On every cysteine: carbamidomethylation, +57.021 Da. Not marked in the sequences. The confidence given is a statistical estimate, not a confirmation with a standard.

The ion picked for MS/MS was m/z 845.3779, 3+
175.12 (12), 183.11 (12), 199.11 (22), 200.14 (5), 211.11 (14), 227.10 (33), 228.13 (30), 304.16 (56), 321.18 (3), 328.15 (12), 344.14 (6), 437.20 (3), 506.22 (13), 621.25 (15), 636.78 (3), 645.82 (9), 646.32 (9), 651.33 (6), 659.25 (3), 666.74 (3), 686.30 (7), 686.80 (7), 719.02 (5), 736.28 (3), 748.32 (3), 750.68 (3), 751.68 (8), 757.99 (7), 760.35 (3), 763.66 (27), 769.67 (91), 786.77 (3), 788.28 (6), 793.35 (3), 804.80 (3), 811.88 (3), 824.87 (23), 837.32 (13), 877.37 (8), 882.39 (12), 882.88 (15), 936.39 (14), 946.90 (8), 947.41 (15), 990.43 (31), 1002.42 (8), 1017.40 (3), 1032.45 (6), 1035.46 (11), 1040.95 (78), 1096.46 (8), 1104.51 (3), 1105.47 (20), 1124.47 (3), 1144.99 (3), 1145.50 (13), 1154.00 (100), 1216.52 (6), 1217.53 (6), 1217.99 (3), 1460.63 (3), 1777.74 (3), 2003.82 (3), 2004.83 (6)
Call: LNPETSEDENDRVVVTDDSDER, very high, 99%
Formula: C100H160N30O47 | Mass error: +2.6 ppm | Intensity explained: 78% | Protein's organism: Homo sapiens
Assignments: {"y1 +R": 175.12, "y2 +E": 304.16, "y4 +SD": 506.22, "y5 +D": 621.25, "y6 +D": 736.28, "y7 +T": 837.32, "y8 +V": 936.39, "y9 +V": 1035.46, "y11^2 +RV": 645.82, "y13^2 +ND": 760.35, "y14^2 +E": 824.87, "y15^2 +D": 882.39, "y16^2 +E": 946.90, "y17^2 +S": 990.43, "y18^2 +T": 1040.95, "y19^2 +E": 1105.47, "y20^2 +P": 1154.00, "y20^3": 769.67, "b2 +LN": 228.13, "y19-H2O^2": 1096.46, "y20-H2O^2": 1144.99, "y20-NH3^2": 1145.50, "b2-NH3": 211.11, "b4-NH3": 437.20, "a2": 200.14, "int(PE-CO)": 199.11, "int(PE)": 227.10, "int(PET)": 328.15, "y11^2 isotope": 646.32, "y16^2 isotope": 947.41}

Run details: The sample was sourced from Homo sapiens. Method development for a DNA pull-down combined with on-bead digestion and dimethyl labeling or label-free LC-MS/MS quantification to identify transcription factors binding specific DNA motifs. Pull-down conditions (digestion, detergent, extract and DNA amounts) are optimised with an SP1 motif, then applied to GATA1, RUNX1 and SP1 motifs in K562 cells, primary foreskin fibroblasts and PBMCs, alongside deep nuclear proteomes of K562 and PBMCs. The sample: material: peripheral blood mononuclear cell nuclear extract; treatment: none (nuclear proteome); extract: nuclear extract, FASP digest; method: label-free, SAX fractionation; fraction: SAX pH 3. Note that fragmentation was by HCD.